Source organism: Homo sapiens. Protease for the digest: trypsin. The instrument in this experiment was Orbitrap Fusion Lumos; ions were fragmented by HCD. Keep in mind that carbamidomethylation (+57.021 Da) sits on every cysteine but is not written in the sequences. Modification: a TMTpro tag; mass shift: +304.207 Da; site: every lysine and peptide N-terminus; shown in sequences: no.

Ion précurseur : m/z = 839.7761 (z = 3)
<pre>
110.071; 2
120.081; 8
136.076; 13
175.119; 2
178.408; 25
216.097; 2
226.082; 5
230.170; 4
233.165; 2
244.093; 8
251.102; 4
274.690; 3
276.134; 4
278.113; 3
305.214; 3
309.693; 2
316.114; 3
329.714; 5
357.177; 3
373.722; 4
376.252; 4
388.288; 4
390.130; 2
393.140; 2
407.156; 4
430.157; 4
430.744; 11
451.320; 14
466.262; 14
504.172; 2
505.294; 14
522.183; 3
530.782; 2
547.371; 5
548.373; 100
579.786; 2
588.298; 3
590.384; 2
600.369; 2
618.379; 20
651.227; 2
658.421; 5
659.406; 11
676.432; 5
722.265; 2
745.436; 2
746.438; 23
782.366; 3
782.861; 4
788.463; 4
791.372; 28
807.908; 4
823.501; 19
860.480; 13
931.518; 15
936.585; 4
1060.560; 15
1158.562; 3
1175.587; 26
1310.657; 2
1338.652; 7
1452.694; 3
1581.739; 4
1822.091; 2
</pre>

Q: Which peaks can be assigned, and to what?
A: F immonium at 120.081, Y immonium at 136.076, int(NE-CO) at 216.097, int(NE-H2O) at 226.082, int(NE) at 244.093, y2 2+ at 274.690, int(FQ) at 276.134, int(YN) at 278.113, cleaved tag at 305.214, int(AED) at 316.114, int(NEI) at 357.177, b1 at 376.252, int(DYN) at 393.140, int(YNE) at 407.156, int(NAED) at 430.157, y1 at 451.320, b2 at 505.294, int(EDYN) at 522.183, y2 at 548.373, a3 at 590.384, b3-H2O at 600.369, b3 at 618.379, y3-H2O at 658.421, y3-NH3 at 659.406, y3 at 676.432, b4 at 746.438, y4 at 823.501, b5 at 860.480, b6 at 931.518, y5 at 936.585, b7 at 1060.560, b8-NH3 at 1158.562, b8 at 1175.587, a9 at 1310.657, b9 at 1338.652, b10 at 1452.694, b11 at 1581.739

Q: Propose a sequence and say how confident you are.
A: {"AEIQNAEDYNEIFQPK": "confident, 99%"}